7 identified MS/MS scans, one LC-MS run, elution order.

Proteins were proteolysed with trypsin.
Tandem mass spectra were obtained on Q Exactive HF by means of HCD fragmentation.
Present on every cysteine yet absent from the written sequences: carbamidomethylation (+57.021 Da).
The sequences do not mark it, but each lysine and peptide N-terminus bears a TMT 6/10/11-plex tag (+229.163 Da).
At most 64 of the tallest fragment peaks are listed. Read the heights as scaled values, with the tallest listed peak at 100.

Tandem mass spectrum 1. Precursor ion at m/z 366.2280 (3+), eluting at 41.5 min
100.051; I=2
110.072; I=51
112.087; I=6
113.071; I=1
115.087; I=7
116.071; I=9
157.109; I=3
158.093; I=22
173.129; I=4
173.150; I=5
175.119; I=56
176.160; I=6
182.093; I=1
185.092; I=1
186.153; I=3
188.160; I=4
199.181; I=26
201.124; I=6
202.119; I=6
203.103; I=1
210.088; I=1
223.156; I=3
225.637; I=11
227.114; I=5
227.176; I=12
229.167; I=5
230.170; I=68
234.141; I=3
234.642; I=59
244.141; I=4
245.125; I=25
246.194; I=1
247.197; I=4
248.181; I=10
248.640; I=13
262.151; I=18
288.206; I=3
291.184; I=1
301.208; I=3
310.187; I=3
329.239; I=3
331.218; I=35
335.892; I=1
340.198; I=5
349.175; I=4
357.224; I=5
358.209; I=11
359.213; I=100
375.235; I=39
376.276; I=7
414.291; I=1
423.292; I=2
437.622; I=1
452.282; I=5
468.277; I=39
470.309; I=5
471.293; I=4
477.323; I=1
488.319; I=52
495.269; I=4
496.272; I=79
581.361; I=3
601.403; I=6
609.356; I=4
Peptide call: EHILLSR
Confidence: high, 99%
Explained intensity: 78%
Ions assigned:
100.051; I=2 <?>
110.072; I=51 <immonium H>
112.087; I=6 <immonium R-17>
113.071; I=1 <?>
115.087; I=7 <?>
116.071; I=9 <?>
157.109; I=3 <y1-18>
158.093; I=22 <y1-17>
173.129; I=4 <internal LS-28>
173.150; I=5 <?>
175.119; I=56 <y1>
176.160; I=6 <?>
182.093; I=1 <?>
185.092; I=1 <?>
186.153; I=3 <?>
188.160; I=4 <?>
199.181; I=26 <internal IL-28>
201.124; I=6 <internal LS>
202.119; I=6 <?>
203.103; I=1 <?>
210.088; I=1 <?>
223.156; I=3 <?>
225.637; I=11 <?>
227.114; I=5 <?>
227.176; I=12 <internal IL>
229.167; I=5 <?>
230.170; I=68 <cleaved tag>
234.141; I=3 <?>
234.642; I=59 <?>
244.141; I=4 <y2-18>
245.125; I=25 <y2-17>
246.194; I=1 <?>
247.197; I=4 <?>
248.181; I=10 <?>
248.640; I=13 <b2(2+)>
262.151; I=18 <y2>
288.206; I=3 <?>
291.184; I=1 <?>
301.208; I=3 <y5(2+)>
310.187; I=3 <?>
329.239; I=3 <?>
331.218; I=35 <a1>
335.892; I=1 <?>
340.198; I=5 <?>
349.175; I=4 <?>
357.224; I=5 <y3-18>
358.209; I=11 <y3-17>
359.213; I=100 <b1>
375.235; I=39 <y3>
376.276; I=7 <?>
414.291; I=1 <?>
423.292; I=2 <?>
437.622; I=1 <?>
452.282; I=5 <?>
468.277; I=39 <a2>
470.309; I=5 <y4-18>
471.293; I=4 <y4-17>
477.323; I=1 <?>
488.319; I=52 <y4>
495.269; I=4 <?>
496.272; I=79 <b2>
581.361; I=3 <a3>
601.403; I=6 <y5>
609.356; I=4 <b3>

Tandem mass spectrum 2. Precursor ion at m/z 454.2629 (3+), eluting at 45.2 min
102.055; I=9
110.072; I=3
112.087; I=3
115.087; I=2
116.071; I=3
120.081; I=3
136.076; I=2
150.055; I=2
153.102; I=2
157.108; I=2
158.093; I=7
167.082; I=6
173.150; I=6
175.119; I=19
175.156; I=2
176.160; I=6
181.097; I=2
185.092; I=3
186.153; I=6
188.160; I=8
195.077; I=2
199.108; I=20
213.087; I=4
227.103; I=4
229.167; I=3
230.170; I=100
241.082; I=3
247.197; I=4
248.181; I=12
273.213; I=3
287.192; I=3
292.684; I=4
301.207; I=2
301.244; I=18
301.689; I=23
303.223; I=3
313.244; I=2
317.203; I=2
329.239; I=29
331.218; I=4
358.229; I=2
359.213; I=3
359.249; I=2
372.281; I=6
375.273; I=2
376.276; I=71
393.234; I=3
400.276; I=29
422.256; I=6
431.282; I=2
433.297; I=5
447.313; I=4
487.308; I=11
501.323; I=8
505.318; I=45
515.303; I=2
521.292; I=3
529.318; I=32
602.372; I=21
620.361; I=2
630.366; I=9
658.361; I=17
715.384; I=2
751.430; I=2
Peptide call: VAEETPEK
Confidence: high, 99%
Explained intensity: 73%
Ions assigned:
102.055; I=9 <immonium E>
110.072; I=3 <?>
112.087; I=3 <?>
115.087; I=2 <?>
116.071; I=3 <?>
120.081; I=3 <?>
136.076; I=2 <?>
150.055; I=2 <?>
153.102; I=2 <?>
157.108; I=2 <?>
158.093; I=7 <?>
167.082; I=6 <?>
173.150; I=6 <?>
175.119; I=19 <?>
175.156; I=2 <?>
176.160; I=6 <?>
181.097; I=2 <internal TP-18>
185.092; I=3 <?>
186.153; I=6 <?>
188.160; I=8 <?>
195.077; I=2 <?>
199.108; I=20 <internal TP>
213.087; I=4 <?>
227.103; I=4 <internal PE>
229.167; I=3 <?>
230.170; I=100 <cleaved tag>
241.082; I=3 <?>
247.197; I=4 <?>
248.181; I=12 <?>
273.213; I=3 <?>
287.192; I=3 <?>
292.684; I=4 <y3-18(2+)>
301.207; I=2 <?>
301.244; I=18 <a1>
301.689; I=23 <y3(2+)>
303.223; I=3 <?>
313.244; I=2 <?>
317.203; I=2 <?>
329.239; I=29 <b1>
331.218; I=4 <?>
358.229; I=2 <?>
359.213; I=3 <?>
359.249; I=2 <y1-17>
372.281; I=6 <a2>
375.273; I=2 <?>
376.276; I=71 <y1>
393.234; I=3 <?>
400.276; I=29 <b2>
422.256; I=6 <?>
431.282; I=2 <?>
433.297; I=5 <?>
447.313; I=4 <?>
487.308; I=11 <y2-18>
501.323; I=8 <a3>
505.318; I=45 <y2>
515.303; I=2 <?>
521.292; I=3 <?>
529.318; I=32 <b3>
602.372; I=21 <y3>
620.361; I=2 <?>
630.366; I=9 <a4>
658.361; I=17 <b4>
715.384; I=2 <?>
751.430; I=2 <?>

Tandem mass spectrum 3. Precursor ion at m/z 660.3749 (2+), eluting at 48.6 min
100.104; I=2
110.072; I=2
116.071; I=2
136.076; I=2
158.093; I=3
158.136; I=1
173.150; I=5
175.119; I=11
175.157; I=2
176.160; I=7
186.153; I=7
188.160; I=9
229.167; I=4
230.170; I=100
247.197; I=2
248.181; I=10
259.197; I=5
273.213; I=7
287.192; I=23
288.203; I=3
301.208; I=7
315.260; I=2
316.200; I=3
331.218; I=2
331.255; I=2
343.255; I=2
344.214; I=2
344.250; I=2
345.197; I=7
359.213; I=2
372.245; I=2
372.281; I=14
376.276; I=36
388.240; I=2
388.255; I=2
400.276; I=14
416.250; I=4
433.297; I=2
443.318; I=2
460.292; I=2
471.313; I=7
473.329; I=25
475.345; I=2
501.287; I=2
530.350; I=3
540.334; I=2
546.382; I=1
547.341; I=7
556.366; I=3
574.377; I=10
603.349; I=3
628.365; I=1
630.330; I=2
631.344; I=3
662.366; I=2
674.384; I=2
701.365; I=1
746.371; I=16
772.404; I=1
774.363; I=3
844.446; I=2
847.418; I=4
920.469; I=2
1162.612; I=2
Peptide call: GIACDTPK
Confidence: high, 99%
Explained intensity: 63%
Ions assigned:
100.104; I=2 <?>
110.072; I=2 <?>
116.071; I=2 <?>
136.076; I=2 <?>
158.093; I=3 <?>
158.136; I=1 <?>
173.150; I=5 <?>
175.119; I=11 <?>
175.157; I=2 <?>
176.160; I=7 <?>
186.153; I=7 <?>
188.160; I=9 <?>
229.167; I=4 <?>
230.170; I=100 <cleaved tag>
247.197; I=2 <?>
248.181; I=10 <?>
259.197; I=5 <a1>
273.213; I=7 <?>
287.192; I=23 <b1>
288.203; I=3 <?>
301.208; I=7 <?>
315.260; I=2 <?>
316.200; I=3 <?>
331.218; I=2 <?>
331.255; I=2 <?>
343.255; I=2 <?>
344.214; I=2 <?>
344.250; I=2 <?>
345.197; I=7 <?>
359.213; I=2 <?>
372.245; I=2 <?>
372.281; I=14 <a2>
376.276; I=36 <y1>
388.240; I=2 <?>
388.255; I=2 <?>
400.276; I=14 <b2>
416.250; I=4 <?>
433.297; I=2 <?>
443.318; I=2 <a3>
460.292; I=2 <?>
471.313; I=7 <b3>
473.329; I=25 <y2>
475.345; I=2 <?>
501.287; I=2 <?>
530.350; I=3 <?>
540.334; I=2 <?>
546.382; I=1 <?>
547.341; I=7 <?>
556.366; I=3 <y3-18>
574.377; I=10 <y3>
603.349; I=3 <a4>
628.365; I=1 <?>
630.330; I=2 <?>
631.344; I=3 <b4>
662.366; I=2 <?>
674.384; I=2 <?>
701.365; I=1 <?>
746.371; I=16 <b5>
772.404; I=1 <?>
774.363; I=3 <?>
844.446; I=2 <?>
847.418; I=4 <b6>
920.469; I=2 <y6>
1162.612; I=2 <?>

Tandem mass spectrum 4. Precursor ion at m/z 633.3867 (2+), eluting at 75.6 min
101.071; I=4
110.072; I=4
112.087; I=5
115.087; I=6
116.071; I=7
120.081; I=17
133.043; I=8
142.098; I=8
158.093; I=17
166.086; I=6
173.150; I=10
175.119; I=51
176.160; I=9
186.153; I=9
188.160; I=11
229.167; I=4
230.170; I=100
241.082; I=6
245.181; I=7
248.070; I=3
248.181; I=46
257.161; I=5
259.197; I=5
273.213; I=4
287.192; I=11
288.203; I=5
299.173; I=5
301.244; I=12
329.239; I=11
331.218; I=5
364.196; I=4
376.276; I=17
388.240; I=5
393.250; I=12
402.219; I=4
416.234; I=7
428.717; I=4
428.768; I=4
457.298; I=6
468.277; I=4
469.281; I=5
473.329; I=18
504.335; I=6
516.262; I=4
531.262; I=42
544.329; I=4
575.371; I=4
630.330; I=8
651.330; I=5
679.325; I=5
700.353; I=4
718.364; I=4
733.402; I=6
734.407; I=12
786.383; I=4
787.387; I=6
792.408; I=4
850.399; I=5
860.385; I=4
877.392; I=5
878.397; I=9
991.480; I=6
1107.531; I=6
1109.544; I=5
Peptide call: VQSFAGAK
Confidence: fairly high, 90%
Explained intensity: 28%
Ions assigned:
101.071; I=4 <immonium Q>
110.072; I=4 <?>
112.087; I=5 <?>
115.087; I=6 <?>
116.071; I=7 <?>
120.081; I=17 <immonium F>
133.043; I=8 <?>
142.098; I=8 <?>
158.093; I=17 <?>
166.086; I=6 <?>
173.150; I=10 <?>
175.119; I=51 <?>
176.160; I=9 <?>
186.153; I=9 <?>
188.160; I=11 <?>
229.167; I=4 <?>
230.170; I=100 <cleaved tag>
241.082; I=6 <?>
245.181; I=7 <?>
248.070; I=3 <?>
248.181; I=46 <?>
257.161; I=5 <?>
259.197; I=5 <?>
273.213; I=4 <?>
287.192; I=11 <?>
288.203; I=5 <?>
299.173; I=5 <?>
301.244; I=12 <a1>
329.239; I=11 <b1>
331.218; I=5 <?>
364.196; I=4 <?>
376.276; I=17 <y1>
388.240; I=5 <?>
393.250; I=12 <?>
402.219; I=4 <?>
416.234; I=7 <?>
428.717; I=4 <?>
428.768; I=4 <?>
457.298; I=6 <b2>
468.277; I=4 <?>
469.281; I=5 <?>
473.329; I=18 <?>
504.335; I=6 <y3>
516.262; I=4 <?>
531.262; I=42 <?>
544.329; I=4 <b3>
575.371; I=4 <y4>
630.330; I=8 <?>
651.330; I=5 <?>
679.325; I=5 <?>
700.353; I=4 <?>
718.364; I=4 <?>
733.402; I=6 <?>
734.407; I=12 <?>
786.383; I=4 <?>
787.387; I=6 <?>
792.408; I=4 <?>
850.399; I=5 <?>
860.385; I=4 <?>
877.392; I=5 <?>
878.397; I=9 <?>
991.480; I=6 <?>
1107.531; I=6 <?>
1109.544; I=5 <?>

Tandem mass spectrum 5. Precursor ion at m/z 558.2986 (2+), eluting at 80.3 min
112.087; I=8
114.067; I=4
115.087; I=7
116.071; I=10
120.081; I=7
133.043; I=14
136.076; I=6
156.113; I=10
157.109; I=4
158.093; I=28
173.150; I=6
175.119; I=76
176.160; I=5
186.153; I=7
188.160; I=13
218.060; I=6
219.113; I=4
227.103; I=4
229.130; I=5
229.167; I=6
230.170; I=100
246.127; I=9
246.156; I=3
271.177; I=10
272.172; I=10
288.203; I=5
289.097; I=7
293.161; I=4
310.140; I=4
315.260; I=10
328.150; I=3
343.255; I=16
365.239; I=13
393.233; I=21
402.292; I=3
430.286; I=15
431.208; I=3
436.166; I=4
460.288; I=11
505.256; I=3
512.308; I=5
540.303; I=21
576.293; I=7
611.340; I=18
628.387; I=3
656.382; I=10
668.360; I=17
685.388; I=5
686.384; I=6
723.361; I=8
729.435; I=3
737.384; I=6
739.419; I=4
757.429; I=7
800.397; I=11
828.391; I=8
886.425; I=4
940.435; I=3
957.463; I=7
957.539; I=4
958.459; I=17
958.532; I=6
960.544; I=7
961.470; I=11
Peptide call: YFAGCIR
Confidence: high, 99%
Explained intensity: 59%
Ions assigned:
112.087; I=8 <immonium R-17>
114.067; I=4 <?>
115.087; I=7 <?>
116.071; I=10 <?>
120.081; I=7 <immonium F>
133.043; I=14 <immonium C(cam)>
136.076; I=6 <immonium Y>
156.113; I=10 <?>
157.109; I=4 <y1-18>
158.093; I=28 <y1-17>
173.150; I=6 <?>
175.119; I=76 <y1>
176.160; I=5 <?>
186.153; I=7 <?>
188.160; I=13 <?>
218.060; I=6 <?>
219.113; I=4 <?>
227.103; I=4 <?>
229.130; I=5 <?>
229.167; I=6 <?>
230.170; I=100 <cleaved tag>
246.127; I=9 <?>
246.156; I=3 <?>
271.177; I=10 <y2-17>
272.172; I=10 <?>
288.203; I=5 <y2>
289.097; I=7 <internal AGC>
293.161; I=4 <?>
310.140; I=4 <?>
315.260; I=10 <?>
328.150; I=3 <?>
343.255; I=16 <?>
365.239; I=13 <a1>
393.233; I=21 <b1>
402.292; I=3 <?>
430.286; I=15 <?>
431.208; I=3 <y3-17>
436.166; I=4 <internal FAGC>
460.288; I=11 <?>
505.256; I=3 <y4>
512.308; I=5 <a2>
540.303; I=21 <b2>
576.293; I=7 <y5>
611.340; I=18 <b3>
628.387; I=3 <?>
656.382; I=10 <?>
668.360; I=17 <b4>
685.388; I=5 <?>
686.384; I=6 <?>
723.361; I=8 <y6>
729.435; I=3 <?>
737.384; I=6 <?>
739.419; I=4 <?>
757.429; I=7 <?>
800.397; I=11 <a5>
828.391; I=8 <b5>
886.425; I=4 <?>
940.435; I=3 <?>
957.463; I=7 <?>
957.539; I=4 <?>
958.459; I=17 <?>
958.532; I=6 <?>
960.544; I=7 <?>
961.470; I=11 <?>
Further peaks fit a co-eluting peptide: LSPETLAR [z=2] - 246.156 is y2, 430.286 is b2, 460.288 is y4, 656.382 is b4, 686.384 is y6, 757.429 is b5

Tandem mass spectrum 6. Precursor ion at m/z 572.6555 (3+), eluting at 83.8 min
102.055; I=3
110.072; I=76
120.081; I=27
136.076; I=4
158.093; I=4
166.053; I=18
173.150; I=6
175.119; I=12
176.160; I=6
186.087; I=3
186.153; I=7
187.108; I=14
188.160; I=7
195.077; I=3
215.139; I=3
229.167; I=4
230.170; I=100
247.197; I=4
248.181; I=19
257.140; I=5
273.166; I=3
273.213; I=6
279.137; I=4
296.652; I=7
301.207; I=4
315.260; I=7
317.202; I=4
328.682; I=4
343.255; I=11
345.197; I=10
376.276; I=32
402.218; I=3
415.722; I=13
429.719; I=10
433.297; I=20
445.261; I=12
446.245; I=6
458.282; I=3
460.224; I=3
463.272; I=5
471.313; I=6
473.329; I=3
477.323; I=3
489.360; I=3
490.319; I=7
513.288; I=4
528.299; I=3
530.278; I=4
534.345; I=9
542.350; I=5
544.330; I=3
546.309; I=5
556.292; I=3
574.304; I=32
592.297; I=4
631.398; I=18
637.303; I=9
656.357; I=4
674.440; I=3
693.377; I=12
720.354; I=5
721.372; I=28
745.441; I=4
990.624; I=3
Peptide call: DTQFHINPTGK
Confidence: high, 99%
Explained intensity: 60%
Ions assigned:
102.055; I=3 <?>
110.072; I=76 <immonium H>
120.081; I=27 <immonium F>
136.076; I=4 <?>
158.093; I=4 <?>
166.053; I=18 <?>
173.150; I=6 <?>
175.119; I=12 <?>
176.160; I=6 <?>
186.087; I=3 <?>
186.153; I=7 <?>
187.108; I=14 <?>
188.160; I=7 <?>
195.077; I=3 <?>
215.139; I=3 <?>
229.167; I=4 <?>
230.170; I=100 <cleaved tag>
247.197; I=4 <?>
248.181; I=19 <?>
257.140; I=5 <?>
273.166; I=3 <?>
273.213; I=6 <?>
279.137; I=4 <?>
296.652; I=7 <?>
301.207; I=4 <?>
315.260; I=7 <?>
317.202; I=4 <a1>
328.682; I=4 <?>
343.255; I=11 <?>
345.197; I=10 <b1>
376.276; I=32 <y1>
402.218; I=3 <?>
415.722; I=13 <?>
429.719; I=10 <b5(2+)>
433.297; I=20 <y2>
445.261; I=12 <?>
446.245; I=6 <b2>
458.282; I=3 <?>
460.224; I=3 <?>
463.272; I=5 <?>
471.313; I=6 <?>
473.329; I=3 <?>
477.323; I=3 <?>
489.360; I=3 <?>
490.319; I=7 <?>
513.288; I=4 <?>
528.299; I=3 <?>
530.278; I=4 <?>
534.345; I=9 <y3>
542.350; I=5 <?>
544.330; I=3 <?>
546.309; I=5 <a3>
556.292; I=3 <b3-18>
574.304; I=32 <b3>
592.297; I=4 <?>
631.398; I=18 <y4>
637.303; I=9 <?>
656.357; I=4 <?>
674.440; I=3 <?>
693.377; I=12 <a4>
720.354; I=5 <?>
721.372; I=28 <b4>
745.441; I=4 <y5>
990.624; I=3 <?>

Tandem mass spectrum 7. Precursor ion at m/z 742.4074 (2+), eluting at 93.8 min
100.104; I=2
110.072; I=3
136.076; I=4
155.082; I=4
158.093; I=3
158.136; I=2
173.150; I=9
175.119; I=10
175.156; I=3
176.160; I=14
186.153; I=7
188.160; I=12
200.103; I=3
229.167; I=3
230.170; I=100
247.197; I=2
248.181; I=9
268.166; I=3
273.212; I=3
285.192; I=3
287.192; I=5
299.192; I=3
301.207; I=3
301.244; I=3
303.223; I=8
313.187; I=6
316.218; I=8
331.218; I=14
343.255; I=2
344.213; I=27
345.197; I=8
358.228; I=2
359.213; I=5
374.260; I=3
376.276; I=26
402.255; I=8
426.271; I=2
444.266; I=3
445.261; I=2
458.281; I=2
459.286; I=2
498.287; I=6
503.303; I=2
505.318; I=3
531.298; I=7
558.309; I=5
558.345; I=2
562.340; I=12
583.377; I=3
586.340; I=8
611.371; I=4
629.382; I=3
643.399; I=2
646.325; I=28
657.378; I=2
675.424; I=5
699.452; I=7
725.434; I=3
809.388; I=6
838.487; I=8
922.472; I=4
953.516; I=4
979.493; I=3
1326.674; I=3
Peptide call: TAEDYLGEK
Confidence: high, 99%
Explained intensity: 52%
Ions assigned:
100.104; I=2 <?>
110.072; I=3 <?>
136.076; I=4 <immonium Y>
155.082; I=4 <?>
158.093; I=3 <?>
158.136; I=2 <?>
173.150; I=9 <?>
175.119; I=10 <?>
175.156; I=3 <?>
176.160; I=14 <?>
186.153; I=7 <?>
188.160; I=12 <?>
200.103; I=3 <?>
229.167; I=3 <?>
230.170; I=100 <cleaved tag>
247.197; I=2 <?>
248.181; I=9 <?>
268.166; I=3 <?>
273.212; I=3 <?>
285.192; I=3 <?>
287.192; I=5 <?>
299.192; I=3 <?>
301.207; I=3 <?>
301.244; I=3 <?>
303.223; I=8 <a1>
313.187; I=6 <?>
316.218; I=8 <?>
331.218; I=14 <b1>
343.255; I=2 <?>
344.213; I=27 <?>
345.197; I=8 <?>
358.228; I=2 <?>
359.213; I=5 <?>
374.260; I=3 <a2>
376.276; I=26 <y1>
402.255; I=8 <b2>
426.271; I=2 <?>
444.266; I=3 <?>
445.261; I=2 <?>
458.281; I=2 <?>
459.286; I=2 <?>
498.287; I=6 <?>
503.303; I=2 <a3>
505.318; I=3 <y2>
531.298; I=7 <b3>
558.309; I=5 <?>
558.345; I=2 <?>
562.340; I=12 <y3>
583.377; I=3 <?>
586.340; I=8 <?>
611.371; I=4 <?>
629.382; I=3 <?>
643.399; I=2 <?>
646.325; I=28 <b4>
657.378; I=2 <?>
675.424; I=5 <y4>
699.452; I=7 <?>
725.434; I=3 <?>
809.388; I=6 <b5>
838.487; I=8 <y5>
922.472; I=4 <b6>
953.516; I=4 <y6>
979.493; I=3 <b7>
1326.674; I=3 <?>